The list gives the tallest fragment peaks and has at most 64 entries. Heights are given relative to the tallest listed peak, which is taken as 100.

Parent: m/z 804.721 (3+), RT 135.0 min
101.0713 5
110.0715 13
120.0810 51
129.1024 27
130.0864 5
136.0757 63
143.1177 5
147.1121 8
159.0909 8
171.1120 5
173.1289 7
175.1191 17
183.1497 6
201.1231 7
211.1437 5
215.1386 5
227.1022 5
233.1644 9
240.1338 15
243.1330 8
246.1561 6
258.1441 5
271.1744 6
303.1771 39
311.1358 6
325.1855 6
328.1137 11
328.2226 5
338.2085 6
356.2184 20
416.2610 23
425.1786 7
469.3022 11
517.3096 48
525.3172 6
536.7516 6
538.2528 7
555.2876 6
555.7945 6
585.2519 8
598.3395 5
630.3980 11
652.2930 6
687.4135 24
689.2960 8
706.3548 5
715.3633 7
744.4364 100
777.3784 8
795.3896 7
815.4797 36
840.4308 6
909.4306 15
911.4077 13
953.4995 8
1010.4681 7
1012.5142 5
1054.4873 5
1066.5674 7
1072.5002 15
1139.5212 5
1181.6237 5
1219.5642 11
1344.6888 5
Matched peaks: 175.1191 -> y1, 246.1561 -> y2, 303.1771 -> y3, 416.2610 -> y4, 517.3096 -> y5, 630.3980 -> y6, 687.4135 -> y7, 744.4364 -> y8, 815.4797 -> y9, 258.1441 -> b2, 585.2519 -> b5, 795.3896 -> b7, 909.4306 -> b8, 1072.5002 -> b9, 536.7516 -> b9^2, 1219.5642 -> b10, 240.1338 -> b2-18, 227.1022 -> b4-17^2, 777.3784 -> b7-18, 1054.4873 -> b9-18, 143.1177 -> int(IG-28), 171.1120 -> int(IG), 183.1497 -> int(PL-28), 211.1437 -> int(PL), 215.1386 -> int(LT), 325.1855 -> int(PLN), 328.1137 -> int(PDD), 328.2226 -> int(LTL), 538.2528 -> int(PDDPL), 652.2930 -> int(PDDPLN), 120.0810 -> F immonium, 136.0757 -> Y immonium
Likeliest peptide: EKPDDPLNYFIGGC[Trioxidation]AGGLTLGAR
Probability correct: 85%
Mods: trioxidation on C14
Elemental formula: C104H162N28O36S
Intensity explained: 69%
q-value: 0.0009
Protein: NADH dehydrogenase [ubiquinone] 1 alpha subcomplex subunit 11 (Ndufa11, Q9D8B4)
Neutral mass: 2411.141 Da
Residues the ladder does not order: E1-K2, P3-D5, P6-L7, I11-C14

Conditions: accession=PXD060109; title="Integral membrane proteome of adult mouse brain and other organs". This sample is of Mus musculus origin. Sample conditions: genotype: wild type; material: kidney; extract: integral membrane fraction (carbonate-extracted); time: adult. Cleavage enzyme: trypsin.